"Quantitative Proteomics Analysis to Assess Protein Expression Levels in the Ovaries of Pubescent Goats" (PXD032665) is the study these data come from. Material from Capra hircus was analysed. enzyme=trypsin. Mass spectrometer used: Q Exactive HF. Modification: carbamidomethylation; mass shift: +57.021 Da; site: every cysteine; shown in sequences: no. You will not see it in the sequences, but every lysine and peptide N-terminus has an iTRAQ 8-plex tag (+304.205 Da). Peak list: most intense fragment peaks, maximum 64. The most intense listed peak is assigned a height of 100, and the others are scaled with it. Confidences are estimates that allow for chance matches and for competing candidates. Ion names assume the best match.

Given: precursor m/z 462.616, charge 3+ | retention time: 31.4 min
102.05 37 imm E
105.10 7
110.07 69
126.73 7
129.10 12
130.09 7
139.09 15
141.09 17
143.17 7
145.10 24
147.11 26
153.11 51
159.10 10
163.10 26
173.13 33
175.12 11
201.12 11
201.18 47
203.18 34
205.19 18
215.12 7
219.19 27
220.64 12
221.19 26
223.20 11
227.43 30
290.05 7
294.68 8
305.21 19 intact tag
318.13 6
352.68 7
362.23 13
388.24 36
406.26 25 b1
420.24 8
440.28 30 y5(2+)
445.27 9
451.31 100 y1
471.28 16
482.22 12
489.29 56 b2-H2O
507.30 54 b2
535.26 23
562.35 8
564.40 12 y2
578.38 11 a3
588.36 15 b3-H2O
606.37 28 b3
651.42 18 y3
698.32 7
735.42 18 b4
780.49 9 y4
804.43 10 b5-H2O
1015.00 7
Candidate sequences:
- TTVESLK 99%
PTMs: only the fixed ones
Theoretical neutral mass: 1384.8387 Da
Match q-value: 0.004
Observed mass: 1384.826 Da